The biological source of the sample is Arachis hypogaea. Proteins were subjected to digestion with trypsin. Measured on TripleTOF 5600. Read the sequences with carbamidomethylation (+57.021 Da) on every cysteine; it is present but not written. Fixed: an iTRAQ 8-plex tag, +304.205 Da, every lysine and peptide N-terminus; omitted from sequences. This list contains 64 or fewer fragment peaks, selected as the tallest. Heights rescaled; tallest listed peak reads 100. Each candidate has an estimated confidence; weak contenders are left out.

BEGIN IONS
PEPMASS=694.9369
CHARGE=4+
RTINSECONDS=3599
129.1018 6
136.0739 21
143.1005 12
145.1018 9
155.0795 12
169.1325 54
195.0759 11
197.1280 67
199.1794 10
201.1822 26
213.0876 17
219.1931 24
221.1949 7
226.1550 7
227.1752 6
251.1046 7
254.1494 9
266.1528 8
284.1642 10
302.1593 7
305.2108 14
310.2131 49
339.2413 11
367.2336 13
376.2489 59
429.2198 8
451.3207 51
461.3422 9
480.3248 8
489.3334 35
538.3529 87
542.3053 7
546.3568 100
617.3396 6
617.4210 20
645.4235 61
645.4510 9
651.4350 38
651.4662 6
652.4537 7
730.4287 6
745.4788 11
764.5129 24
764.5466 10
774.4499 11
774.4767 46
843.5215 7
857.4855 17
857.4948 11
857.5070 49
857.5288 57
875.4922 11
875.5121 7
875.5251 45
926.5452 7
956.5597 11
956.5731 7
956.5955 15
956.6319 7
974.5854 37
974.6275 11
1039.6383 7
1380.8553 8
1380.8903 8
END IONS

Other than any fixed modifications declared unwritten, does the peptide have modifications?
Negative.

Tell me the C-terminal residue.
That is lysine (K).

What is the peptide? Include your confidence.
{"ALGVETVPVLIGPVSYLLLSK": 0.99}

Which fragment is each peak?
136.07,immonium Y
169.13,int VP-CO
197.13,int VP
199.18,int LI-CO
227.18,int LI
251.10,int SY
254.15,int GPV
305.21,tag ion
310.21,int PVL
367.23,int IGPV
376.25,b1
451.32,y1
461.34,a2
489.33,b2
538.35,y2
546.36,b3
645.42,b4
651.44,y3
764.51,y4
774.48,b5
857.51,b6-H2O
875.51,b6
956.57,b7-H2O
974.59,b7
1380.86,y10

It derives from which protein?
5-methyltetrahydropteroyltriglutamate--homocysteine S-methyltransferase (Ahy_B06g084100, A0A444YR86), residues 183 to 203; number of other genes with the same peptide: 1.

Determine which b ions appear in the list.
b1, b2, b3, b4, b5, b6 and b7.

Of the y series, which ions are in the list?
y1, y2, y3, y4 and y10.

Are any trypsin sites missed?
Zero.